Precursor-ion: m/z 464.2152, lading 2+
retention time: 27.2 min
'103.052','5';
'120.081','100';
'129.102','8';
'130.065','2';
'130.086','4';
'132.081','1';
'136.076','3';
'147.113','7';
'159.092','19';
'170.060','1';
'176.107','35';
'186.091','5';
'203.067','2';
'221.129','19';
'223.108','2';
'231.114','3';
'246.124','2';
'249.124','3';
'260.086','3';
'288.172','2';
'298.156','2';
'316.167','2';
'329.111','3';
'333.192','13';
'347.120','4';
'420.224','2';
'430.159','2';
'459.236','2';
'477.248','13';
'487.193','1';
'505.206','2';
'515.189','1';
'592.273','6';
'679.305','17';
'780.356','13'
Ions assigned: immonium F 120.08 | a2 221.13 | immonium W 159.09 | y6 679.31 | y4 477.25 | y7 780.36 | y2 333.19 | y1-H2O 129.10 | y1 147.11 | y5 592.27 | internal-SN[Deamidated]GS 347.12 | y1-NH3 130.09 | internal-SN[Deamidated]G 260.09 | b2-H2O 231.11 | b2 249.12 | y2-NH3 316.17 | y3 420.22 | internal-SN[Deamidated] 203.07 | y4-H2O 459.24
First choice: FTSN[Deamidated]GSWK [very high, 99%]
Modifications: deamidation on N4
Elemental formula: C42H58N10O14
Calculated monoisotopic mass: 926.4134 Da
Error: +2.6 ppm
Explained intensity: 78%
Bonds covered: 7 of 7
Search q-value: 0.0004

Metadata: Sample details: organism: Treponema pedis; material: cell pellet. Proteolysis was carried out with trypsin. Which instrument? Q Exactive.